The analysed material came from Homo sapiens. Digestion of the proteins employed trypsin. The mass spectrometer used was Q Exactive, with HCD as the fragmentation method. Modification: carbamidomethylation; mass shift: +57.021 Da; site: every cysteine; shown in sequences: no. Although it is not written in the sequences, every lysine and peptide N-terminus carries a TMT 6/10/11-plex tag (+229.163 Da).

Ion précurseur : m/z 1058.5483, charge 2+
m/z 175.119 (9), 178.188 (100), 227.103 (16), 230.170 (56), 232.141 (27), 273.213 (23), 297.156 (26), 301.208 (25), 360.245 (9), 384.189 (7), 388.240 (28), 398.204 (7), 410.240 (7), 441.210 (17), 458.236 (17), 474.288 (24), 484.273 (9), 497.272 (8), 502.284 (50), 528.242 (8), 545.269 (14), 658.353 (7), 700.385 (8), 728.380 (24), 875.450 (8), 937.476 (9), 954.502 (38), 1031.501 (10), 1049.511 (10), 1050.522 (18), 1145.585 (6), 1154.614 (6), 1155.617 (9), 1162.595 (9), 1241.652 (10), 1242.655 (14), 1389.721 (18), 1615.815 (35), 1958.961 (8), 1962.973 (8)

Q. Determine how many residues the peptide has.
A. The peptide is 18 residues long.

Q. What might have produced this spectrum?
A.
  ASNPEFSSIPAQISPEGR - very high

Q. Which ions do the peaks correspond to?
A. 175.119 y1, 227.103 int(PE), 230.170 cleaved tag, 232.141 y2, 273.213 a1, 297.156 int(PAQ), 301.208 b1, 360.245 a2, 388.240 b2, 410.240 int(IPAQ), 441.210 y4-NH3, 458.236 y4, 474.288 a3, 484.273 b3-H2O, 497.272 int(PAQIS), 502.284 b3, 528.242 y5-NH3, 545.269 y5, 658.353 y6, 700.385 a5, 728.380 b5, 875.450 b6, 937.476 y9-NH3, 954.502 y9, 1031.501 b8-H2O, 1049.511 b8, 1154.614 y11, 1162.595 b9, 1241.652 y12, 1242.655 y12 iso1

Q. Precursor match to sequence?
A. Calc. m/z 1058.5472, error +1.0 ppm.

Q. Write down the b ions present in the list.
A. b1, b2, b3, b5, b6, b8 and b9.

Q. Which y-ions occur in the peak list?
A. y1, y2, y4, y5, y6, y9, y11 and y12.

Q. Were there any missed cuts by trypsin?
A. There are none.